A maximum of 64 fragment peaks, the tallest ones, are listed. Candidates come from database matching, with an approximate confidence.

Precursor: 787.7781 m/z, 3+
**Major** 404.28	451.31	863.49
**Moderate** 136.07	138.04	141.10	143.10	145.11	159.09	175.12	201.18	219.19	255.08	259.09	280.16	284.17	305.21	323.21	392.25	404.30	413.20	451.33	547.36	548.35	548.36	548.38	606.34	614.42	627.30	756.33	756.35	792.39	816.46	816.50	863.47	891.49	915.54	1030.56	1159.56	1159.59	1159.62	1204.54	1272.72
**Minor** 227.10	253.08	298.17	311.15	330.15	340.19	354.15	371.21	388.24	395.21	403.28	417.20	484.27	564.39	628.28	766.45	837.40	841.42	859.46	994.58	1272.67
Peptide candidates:
  (itraq8)-VPISDVDEILLPSMPK(itraq8) (99%)
PTMs: an iTRAQ 8-plex tag on the N-terminus and an iTRAQ 8-plex tag on K16; Chemical formula: C93[13C]14H181N23[15N]2O31S; Matched intensity: 28%; From protein: Glycosyltransferase (Ahy_B04g073560, A0A444ZQR5); Location: 188-203; Organism: Arachis hypogaea; Measured neutral mass: 2360.312 Da; Residues the ladder does not order: P2-I3, S4-V6, S13-M14, P15-K16
Matched peaks: b1 at 404.28, y5 at 863.49, b8 at 1159.62, y2 at 548.36, int(PISDVD) at 627.30, b9 at 1272.72, b7 at 1030.56, b3 at 614.42, b6 at 915.54, y4 at 766.45

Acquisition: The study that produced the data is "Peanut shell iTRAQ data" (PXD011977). Organism(s): Arachis hypogaea. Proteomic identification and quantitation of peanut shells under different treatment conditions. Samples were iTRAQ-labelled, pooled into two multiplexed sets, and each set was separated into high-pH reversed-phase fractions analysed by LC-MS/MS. Recorded for this sample: run type: fraction series; material: shell; extract: high-pH reversed-phase peptide fraction; itraq channels: mixed treatment conditions. Proteins were subjected to digestion with trypsin. Instrument = TripleTOF 5600.